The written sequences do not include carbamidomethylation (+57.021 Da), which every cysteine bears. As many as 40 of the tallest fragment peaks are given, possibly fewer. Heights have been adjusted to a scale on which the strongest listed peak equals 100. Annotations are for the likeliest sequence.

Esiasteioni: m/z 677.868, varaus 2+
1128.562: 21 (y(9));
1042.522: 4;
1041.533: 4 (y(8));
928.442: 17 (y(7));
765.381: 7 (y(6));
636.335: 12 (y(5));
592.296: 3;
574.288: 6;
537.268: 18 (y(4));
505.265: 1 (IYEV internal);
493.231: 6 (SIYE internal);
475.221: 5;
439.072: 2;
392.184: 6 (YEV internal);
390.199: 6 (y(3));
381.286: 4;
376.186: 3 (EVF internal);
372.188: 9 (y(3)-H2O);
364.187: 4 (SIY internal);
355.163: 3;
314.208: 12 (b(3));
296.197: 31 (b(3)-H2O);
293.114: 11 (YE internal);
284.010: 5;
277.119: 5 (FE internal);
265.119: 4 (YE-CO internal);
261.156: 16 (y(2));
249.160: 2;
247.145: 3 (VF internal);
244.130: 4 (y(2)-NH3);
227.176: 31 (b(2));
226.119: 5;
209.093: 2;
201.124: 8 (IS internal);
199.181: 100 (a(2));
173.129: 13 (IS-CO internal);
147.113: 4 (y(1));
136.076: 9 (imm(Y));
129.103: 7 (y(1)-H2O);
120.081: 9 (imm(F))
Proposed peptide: IISIYEVFENK
Estimated probability: 99%
Elemental formula: C64H99N13O19
Backbone bonds with an ion: 9 of 10
Protein match: NUAK family SNF1-like kinase 1 (NUAK1, O60285)
Protein's organism: Homo sapiens

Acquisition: Sample source (organism): Homo sapiens. Tandem mass spectra were obtained by HCD.